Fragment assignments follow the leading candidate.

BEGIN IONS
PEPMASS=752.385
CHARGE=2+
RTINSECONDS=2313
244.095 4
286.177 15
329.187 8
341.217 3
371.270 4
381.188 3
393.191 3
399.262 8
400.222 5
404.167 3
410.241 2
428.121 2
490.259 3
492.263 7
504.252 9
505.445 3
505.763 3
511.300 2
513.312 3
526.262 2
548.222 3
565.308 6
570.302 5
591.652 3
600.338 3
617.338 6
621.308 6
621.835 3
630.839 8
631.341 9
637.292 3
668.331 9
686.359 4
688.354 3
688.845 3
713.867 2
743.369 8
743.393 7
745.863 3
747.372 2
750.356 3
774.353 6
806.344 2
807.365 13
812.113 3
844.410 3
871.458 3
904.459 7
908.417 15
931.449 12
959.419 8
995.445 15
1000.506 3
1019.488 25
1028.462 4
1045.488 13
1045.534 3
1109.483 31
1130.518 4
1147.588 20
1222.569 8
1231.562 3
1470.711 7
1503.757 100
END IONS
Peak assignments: y5 at 504.252; y6 at 617.338; y8 at 904.459; y9 at 1019.488; y10 at 1147.588; y11++ at 630.839; y12++ at 688.354; b3 at 244.095; b7 at 774.353; b9 at 1000.506; y11-H2O++ at 621.835; precursor-H2O++ at 743.369; precursor at 1503.757; y11++ isotope at 631.341
Suggested sequence: GADIKDC(+71.04)LIGSGQR
Conf.: confident
Modified residues: propionamide on C7
Molecular formula: C61H106N20O22S
Theoretical neutral mass: 1502.7511 Da
Intensity explained: 42%
From protein: Translation initiation factor eIF2B subunit gamma (EIF2B3, Q9NR50)
Position in protein: 418-431
Species: Homo sapiens
Order taken from the database: G1-A2, G10-R14

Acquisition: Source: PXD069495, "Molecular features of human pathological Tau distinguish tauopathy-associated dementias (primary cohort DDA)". The sample comes from Homo sapiens. The sample: material: cerebral cortex; clinical group: Alzheimer disease; extract: sarkosyl-insoluble fraction. Proteolytic enzyme: trypsin. MS instrument: timsTOF Pro.